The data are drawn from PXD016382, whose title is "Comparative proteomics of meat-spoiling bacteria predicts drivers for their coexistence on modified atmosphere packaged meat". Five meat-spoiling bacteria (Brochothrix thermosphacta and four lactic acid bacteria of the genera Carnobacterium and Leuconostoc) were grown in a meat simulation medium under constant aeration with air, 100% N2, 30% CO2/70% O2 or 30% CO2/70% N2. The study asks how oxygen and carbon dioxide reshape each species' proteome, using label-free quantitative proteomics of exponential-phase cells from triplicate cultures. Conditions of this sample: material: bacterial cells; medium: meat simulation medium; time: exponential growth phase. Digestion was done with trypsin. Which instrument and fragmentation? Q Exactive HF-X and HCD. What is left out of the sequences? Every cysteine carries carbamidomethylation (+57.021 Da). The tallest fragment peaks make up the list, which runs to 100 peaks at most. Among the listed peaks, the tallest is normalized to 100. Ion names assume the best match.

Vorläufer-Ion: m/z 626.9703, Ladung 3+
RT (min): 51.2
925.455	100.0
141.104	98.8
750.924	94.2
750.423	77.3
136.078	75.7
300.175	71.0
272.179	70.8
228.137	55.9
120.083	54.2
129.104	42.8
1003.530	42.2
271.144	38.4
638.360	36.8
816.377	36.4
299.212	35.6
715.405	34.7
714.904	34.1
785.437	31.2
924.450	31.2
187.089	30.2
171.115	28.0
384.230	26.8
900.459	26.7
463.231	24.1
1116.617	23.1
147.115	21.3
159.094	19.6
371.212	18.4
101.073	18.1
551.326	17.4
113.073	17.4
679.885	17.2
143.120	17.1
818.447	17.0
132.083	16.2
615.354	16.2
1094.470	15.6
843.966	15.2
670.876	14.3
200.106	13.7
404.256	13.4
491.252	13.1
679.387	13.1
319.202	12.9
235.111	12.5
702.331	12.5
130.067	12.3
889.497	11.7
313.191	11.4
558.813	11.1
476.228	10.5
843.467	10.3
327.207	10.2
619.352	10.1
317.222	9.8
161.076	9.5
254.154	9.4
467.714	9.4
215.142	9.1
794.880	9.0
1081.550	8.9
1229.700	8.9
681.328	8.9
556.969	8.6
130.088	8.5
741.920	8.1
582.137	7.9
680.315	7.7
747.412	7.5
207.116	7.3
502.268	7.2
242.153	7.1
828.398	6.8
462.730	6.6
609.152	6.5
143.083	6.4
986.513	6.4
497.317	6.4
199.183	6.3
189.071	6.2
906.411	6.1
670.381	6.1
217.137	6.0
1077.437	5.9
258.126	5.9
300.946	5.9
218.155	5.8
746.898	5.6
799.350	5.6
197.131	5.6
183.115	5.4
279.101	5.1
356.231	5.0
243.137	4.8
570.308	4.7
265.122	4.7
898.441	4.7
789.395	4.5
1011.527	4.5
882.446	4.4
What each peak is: 120.083: immonium F | 129.104: y1-H2O | 130.088: y1-NH3 | 136.078: immonium Y | 147.115: y1 | 161.076: a2 | 189.071: b2 | 299.212: y3-H2O | 317.222: y3 | 404.256: y4 | 551.326: y5 | 638.360: y6 | 702.331: b6 | 785.437: y7 | 799.350: b7-NH3 | 816.377: b7 | 882.446: y8-H2O | 900.459: y8 | 1077.437: b9-NH3 | 1094.470: b9
Possible sequences:
- GMIREDNYDFSFSGLK [high]
Mods: none
Theoretical neutral mass: 1877.8618 Da
Precursor mass error: +14.5 ppm
Intensity explained: 24%
Protein match: tRNA N6-adenosine threonylcarbamoyltransferase (tsaD, A0AAW9JZ92)
Neutral mass: 1877.889 Da
Order not fixed by the main ion series: G1-M2, I3-D6, G14-L15